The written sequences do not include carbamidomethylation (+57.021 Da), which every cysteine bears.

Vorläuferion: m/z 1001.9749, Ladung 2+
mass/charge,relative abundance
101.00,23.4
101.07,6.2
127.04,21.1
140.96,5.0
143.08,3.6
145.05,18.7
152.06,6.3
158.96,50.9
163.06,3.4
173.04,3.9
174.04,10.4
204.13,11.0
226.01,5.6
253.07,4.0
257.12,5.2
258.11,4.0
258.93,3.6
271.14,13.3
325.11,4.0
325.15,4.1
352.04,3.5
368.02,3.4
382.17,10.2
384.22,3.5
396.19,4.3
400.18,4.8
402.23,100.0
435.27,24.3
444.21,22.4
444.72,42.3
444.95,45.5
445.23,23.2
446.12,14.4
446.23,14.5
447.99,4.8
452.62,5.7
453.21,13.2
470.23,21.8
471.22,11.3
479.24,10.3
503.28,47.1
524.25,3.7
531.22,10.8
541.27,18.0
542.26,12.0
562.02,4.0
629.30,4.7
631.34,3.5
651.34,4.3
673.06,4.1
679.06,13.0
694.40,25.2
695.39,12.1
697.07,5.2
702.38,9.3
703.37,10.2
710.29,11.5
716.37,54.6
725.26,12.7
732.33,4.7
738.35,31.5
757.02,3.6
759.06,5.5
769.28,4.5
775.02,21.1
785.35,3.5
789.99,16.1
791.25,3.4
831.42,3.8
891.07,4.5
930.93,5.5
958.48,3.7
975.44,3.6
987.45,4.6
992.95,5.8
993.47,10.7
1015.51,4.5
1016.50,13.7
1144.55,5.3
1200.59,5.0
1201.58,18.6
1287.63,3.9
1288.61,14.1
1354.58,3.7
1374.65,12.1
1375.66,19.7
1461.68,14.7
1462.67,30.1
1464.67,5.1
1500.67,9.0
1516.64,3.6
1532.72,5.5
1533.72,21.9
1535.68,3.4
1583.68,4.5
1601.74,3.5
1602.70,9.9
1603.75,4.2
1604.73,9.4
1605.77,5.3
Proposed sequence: AAQQAASSSGQGQQ[Deamidated]AQTPTGK, high, 85% / AAQQAASSSGQGQ[Deamidated]QAQTPTGK, very low, 10%
Molecular formula: C79H131N27O34 | Calculated monoisotopic mass: 2001.9352 Da | Precursor mass error: +0.0 ppm | Bond coverage: 16 of 20 | Organism: Homo sapiens | Measured neutral mass: 2001.935 Da | Stretches of unproven order: G12-Q13, P18-T19, G20-K21
Ions assigned, assuming the first: y2+ (204.13); y4+ (402.23); y5+ (503.28); y6+ (631.34); y7+ (702.38); y8+ (831.42); y10+ (1016.50); y11+ (1144.55); y12+ (1201.58); y13+ (1288.61); y14+ (1375.66); y15+ (1462.67); y16+ (1533.72); y17+ (1604.73); y19++ (930.93); b2+ (143.08); b3+ (271.14); b5+ (470.23); b6+ (541.27); b11+ (987.45); b16+ (1500.67); y4-H2O+ (384.22); b4-NH3+ (382.17); b5-NH3+ (453.21); b6-NH3+ (524.25); b9-NH3+ (785.35); b15-H2O+ (1354.58); b17-H2O+ (1583.68); precursor-NH3++ (993.47); immonium Q (101.07)

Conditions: Source species: Homo sapiens. The sample: extract: multidrug inhibitor bead kinase enrichment; method: 2 m monolithic silica-C18 column, Q Exactive. The digest was prepared with trypsin. Fragmentation = HCD.